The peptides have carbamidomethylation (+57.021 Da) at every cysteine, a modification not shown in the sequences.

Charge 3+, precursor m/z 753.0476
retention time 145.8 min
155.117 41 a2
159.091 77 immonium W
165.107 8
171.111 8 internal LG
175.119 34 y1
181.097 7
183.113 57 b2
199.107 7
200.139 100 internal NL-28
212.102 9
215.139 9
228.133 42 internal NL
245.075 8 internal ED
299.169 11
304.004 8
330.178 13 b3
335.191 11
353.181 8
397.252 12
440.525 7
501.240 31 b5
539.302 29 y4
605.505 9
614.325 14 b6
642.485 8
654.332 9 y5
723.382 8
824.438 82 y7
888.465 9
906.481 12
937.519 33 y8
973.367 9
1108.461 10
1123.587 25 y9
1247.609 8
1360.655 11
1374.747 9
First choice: (+26)-VGFGNLEDEFWLGLDNIHR (probable, 90%)
PTMs: an acetaldehyde adduct on the N-terminus; Theoretical neutral mass: 2256.0964 Da; Mass error: +10.9 ppm; Stretches of unproven order: V1-G2, G4-N5, E7-F10, G13-L14, N16-H18

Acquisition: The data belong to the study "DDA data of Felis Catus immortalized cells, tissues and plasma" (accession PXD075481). The origin of the sample is Felis catus. Experimental condition: material: brain tissue; health: healthy. Proteins were digested with trypsin. Instrument used: Q Exactive HF. Fragmentation used: HCD.